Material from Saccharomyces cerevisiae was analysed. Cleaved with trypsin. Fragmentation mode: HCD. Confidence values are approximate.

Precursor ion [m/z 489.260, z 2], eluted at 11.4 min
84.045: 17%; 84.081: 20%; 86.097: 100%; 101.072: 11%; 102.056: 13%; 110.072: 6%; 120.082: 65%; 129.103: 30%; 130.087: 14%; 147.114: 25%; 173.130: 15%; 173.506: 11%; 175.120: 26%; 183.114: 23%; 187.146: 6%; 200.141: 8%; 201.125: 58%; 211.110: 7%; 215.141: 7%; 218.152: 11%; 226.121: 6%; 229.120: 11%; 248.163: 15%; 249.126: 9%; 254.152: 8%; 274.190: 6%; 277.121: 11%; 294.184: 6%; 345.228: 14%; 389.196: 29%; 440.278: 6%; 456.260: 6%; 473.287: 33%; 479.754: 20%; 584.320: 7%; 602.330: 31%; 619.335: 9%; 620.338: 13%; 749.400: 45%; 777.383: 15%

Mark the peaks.
y1 at 175.12, y2 at 274.19, y3 at 345.23, y4 at 473.29, y5 at 602.33, y6 at 749.40, b2 at 229.12, y4-NH3 at 456.26, y5-H2O at 584.32, b2-H2O at 211.11, a1 at 102.06, a2 at 201.13, FE-CO internal at 249.13, FE internal at 277.12, immonium E-H2O at 84.05, immonium Q at 101.07, immonium F at 120.08

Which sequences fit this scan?
EVFEQAVR
Certainty: confident, 99%

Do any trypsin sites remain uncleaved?
It has none.

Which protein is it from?
GTP-binding protein RHO5 (RHO5, P53879), residues 208 to 215.